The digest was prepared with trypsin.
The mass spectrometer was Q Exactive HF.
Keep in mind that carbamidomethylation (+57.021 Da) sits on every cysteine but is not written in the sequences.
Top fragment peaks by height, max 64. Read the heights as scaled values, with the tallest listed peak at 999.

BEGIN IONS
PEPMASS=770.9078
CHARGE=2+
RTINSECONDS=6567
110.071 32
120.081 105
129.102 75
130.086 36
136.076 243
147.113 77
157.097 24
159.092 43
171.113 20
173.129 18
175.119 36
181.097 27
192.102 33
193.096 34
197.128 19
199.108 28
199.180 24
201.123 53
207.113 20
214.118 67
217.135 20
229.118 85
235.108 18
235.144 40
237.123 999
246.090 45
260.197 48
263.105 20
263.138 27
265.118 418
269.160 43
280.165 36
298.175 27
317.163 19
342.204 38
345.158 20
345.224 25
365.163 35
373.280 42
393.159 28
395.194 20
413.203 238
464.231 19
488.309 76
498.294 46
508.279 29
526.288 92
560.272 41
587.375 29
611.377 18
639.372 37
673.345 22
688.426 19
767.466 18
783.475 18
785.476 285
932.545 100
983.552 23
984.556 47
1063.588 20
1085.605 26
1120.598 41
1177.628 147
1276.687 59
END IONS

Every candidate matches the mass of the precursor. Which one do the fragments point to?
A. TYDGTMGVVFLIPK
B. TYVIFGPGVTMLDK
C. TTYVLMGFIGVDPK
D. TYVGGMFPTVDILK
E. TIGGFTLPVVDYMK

Answer: D

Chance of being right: 99%
Marked peaks: 120.08: imm F, 129.10: y1-H2O, 130.09: y1-NH3, 136.08: imm Y, 147.11: y1, 157.10: int VG, 171.11: int PT-CO, 173.13: int TV-CO, 181.10: int PT-H2O, 199.11: int PT, 201.12: int TV, 214.12: int VGG, 229.12: int DI, 235.14: int YV-CO, 237.12: a2, 246.09: int GGM, 260.20: y2, 263.14: int YV, 265.12: b2, 280.17: int PTV-H2O, 298.18: int PTV, 342.20: int DIL, 345.16: int VGGM, 373.28: y3, 393.16: int GGMF, 413.20: int PTVD, 488.31: y4, 526.29: int PTVDI, 587.38: y5, 639.37: int PTVDIL, 688.43: y6, 767.47: y7-H2O, 785.48: y7, 932.55: y8, 1063.59: y9, 1120.60: y10, 1177.63: y11, 1276.69: y12